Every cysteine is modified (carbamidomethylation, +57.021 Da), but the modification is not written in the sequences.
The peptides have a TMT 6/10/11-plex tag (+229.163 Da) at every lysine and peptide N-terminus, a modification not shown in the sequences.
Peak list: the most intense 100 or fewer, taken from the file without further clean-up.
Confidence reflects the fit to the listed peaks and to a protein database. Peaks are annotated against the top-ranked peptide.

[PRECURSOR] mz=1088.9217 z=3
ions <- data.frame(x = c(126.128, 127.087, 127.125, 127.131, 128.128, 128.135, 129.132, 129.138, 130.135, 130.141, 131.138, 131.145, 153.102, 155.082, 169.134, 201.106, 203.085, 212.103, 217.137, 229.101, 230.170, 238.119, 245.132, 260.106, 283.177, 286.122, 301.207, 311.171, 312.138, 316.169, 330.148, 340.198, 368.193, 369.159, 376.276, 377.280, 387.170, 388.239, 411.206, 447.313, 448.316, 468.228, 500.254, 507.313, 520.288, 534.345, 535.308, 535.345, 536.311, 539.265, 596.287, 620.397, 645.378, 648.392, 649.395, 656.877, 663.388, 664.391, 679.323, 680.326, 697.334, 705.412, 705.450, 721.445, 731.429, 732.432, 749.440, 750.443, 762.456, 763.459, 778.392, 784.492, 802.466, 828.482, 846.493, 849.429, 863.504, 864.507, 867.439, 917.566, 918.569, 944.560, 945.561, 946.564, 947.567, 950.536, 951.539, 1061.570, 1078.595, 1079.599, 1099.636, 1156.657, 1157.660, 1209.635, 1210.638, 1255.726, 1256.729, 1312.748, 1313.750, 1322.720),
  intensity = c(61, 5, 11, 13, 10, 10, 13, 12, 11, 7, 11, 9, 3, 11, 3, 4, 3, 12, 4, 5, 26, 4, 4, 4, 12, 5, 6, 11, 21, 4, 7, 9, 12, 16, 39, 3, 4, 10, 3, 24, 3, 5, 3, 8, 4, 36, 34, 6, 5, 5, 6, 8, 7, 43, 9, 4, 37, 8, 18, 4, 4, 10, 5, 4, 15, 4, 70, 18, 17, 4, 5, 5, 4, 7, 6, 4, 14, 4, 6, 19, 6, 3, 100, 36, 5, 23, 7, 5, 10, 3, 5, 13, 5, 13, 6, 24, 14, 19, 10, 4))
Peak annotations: 126.128 [reporter ion] | 127.087 [internal PG-CO] | 127.125 [reporter ion] | 127.131 [reporter ion] | 128.128 [reporter ion] | 128.135 [reporter ion] | 129.132 [reporter ion] | 129.138 [reporter ion] | 130.135 [reporter ion] | 130.141 [reporter ion] | 131.138 [reporter ion] | 131.145 [reporter ion] | 155.082 [internal PG] | 201.106 [internal PM-CO] | 203.085 [internal AM] | 212.103 [internal PGG] | 217.137 [internal ML-CO] | 229.101 [internal PM] | 230.170 [tag ion] | 245.132 [internal ML] | 260.106 [internal MQ] | 286.122 [internal GPM] | 301.207 [b1] | 311.171 [internal VPGG] | 312.138 [internal PMT-H2O] | 316.169 [internal AML] | 330.148 [internal PMT] | 368.193 [internal PGGVG] | 376.276 [y1] | 377.280 [y1+i] | 387.170 [internal GPMT] | 388.239 [b2] | 447.313 [y2] | 448.316 [y2+i] | 500.254 [internal PMTVA] | 507.313 [a3] | 534.345 [y3] | 535.308 [b3] | 535.345 [y3+i] | 536.311 [b3+i] | 620.397 [a4] | 645.378 [y4-H2O] | 648.392 [b4] | 649.395 [b4+i] | 663.388 [y4] | 664.391 [y4+i] | 721.445 [a5] | 731.429 [b5-H2O] | 732.432 [b5-H2O+i] | 749.440 [b5] | 750.443 [b5+i] | 762.456 [y5] | 763.459 [y5+i] | 828.482 [b6-H2O] | 846.493 [b6] | 863.504 [y6] | 864.507 [y6+i] | 917.566 [a7] | 918.569 [a7+i] | 945.561 [b7] | 946.564 [b7+i] | 947.567 [b7+2i] | 950.536 [y7] | 951.539 [y7+i] | 1061.570 [y8-NH3] | 1078.595 [y8] | 1079.599 [y8+i] | 1099.636 [b9] | 1156.657 [b10] | 1157.660 [b10+i] | 1209.635 [y9] | 1210.638 [y9+i] | 1255.726 [b11] | 1256.729 [b11+i] | 1312.748 [b12] | 1313.750 [b12+i] | 1322.720 [y10]
Candidates, best first:
- ASFITPVPGGVGPMTVAMLMQSTVESAK	high
Modified residues: only the fixed ones
Theoretical neutral mass: 3263.7374 Da
Mass error: +1.8 ppm
Backbone bonds with an ion: 21 of 27
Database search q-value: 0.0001
Protein: C-1-tetrahydrofolate synthase, cytoplasmic (MTHFD1, P11586)
Residues the ladder does not order: P8-G9, P13-M18

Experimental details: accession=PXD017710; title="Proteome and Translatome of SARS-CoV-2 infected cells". Sampled organism(s): Homo sapiens. Recorded for this sample: run type: fraction series; material: cells; fraction: 8. Protein digestion was performed with trypsin. Acquired on Q Exactive HF with HCD.